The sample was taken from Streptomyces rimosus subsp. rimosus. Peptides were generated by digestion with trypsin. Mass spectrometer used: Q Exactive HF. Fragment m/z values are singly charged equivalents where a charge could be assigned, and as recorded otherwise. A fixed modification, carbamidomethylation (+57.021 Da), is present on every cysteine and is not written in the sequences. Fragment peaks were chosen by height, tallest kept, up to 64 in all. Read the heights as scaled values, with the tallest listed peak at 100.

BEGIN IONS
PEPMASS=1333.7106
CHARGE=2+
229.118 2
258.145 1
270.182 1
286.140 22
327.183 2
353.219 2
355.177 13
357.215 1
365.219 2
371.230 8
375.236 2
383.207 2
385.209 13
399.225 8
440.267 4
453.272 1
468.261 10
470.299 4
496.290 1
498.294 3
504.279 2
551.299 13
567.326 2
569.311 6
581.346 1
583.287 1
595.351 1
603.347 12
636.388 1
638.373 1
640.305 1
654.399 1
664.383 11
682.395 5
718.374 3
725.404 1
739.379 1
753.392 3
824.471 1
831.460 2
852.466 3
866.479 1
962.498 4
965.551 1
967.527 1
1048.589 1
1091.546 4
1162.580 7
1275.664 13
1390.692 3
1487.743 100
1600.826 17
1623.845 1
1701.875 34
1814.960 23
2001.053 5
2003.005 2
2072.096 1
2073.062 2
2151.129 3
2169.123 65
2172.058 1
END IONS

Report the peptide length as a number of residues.
It has 24 residues.

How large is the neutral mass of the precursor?
In daltons, 2665.407, from (m/z − 1.00728) × 2.

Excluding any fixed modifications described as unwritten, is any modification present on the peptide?
None.

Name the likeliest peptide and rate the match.
IDGLVPAWLTLPDIAEMIDVEVTR
How sure: 0.99
Competing matches: none in contention

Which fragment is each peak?
1487.743 = y13; 2169.123 = y19; 1701.875 = y15; 1814.960 = y16; 286.140 = b3; 1600.826 = y14; 355.177 = internal PAW; 385.209 = internal DGLV; 1275.664 = y11; 603.347 = y5; 468.261 = internal PAWL; 371.230 = a4; 399.225 = b4; 1162.580 = y10; 569.311 = internal PAWLT; 682.395 = internal PAWLTL; 2001.053 = y17; 962.498 = y8; 470.299 = a5; 1091.546 = y9; 718.374 = y6; 2151.129 = y19-H2O; 1390.692 = y12; 852.466 = b8; 498.294 = b5; 504.279 = y4; 375.236 = y3; 229.118 = b2; 831.460 = y7; 270.182 = internal GLV; 2072.096 = y18; 258.145 = a3; 965.551 = b9; 595.351 = b6; 1048.589 = b10-H2O; 824.471 = a8

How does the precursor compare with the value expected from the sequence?
Expected m/z 1333.7091; deviation +1.1 ppm.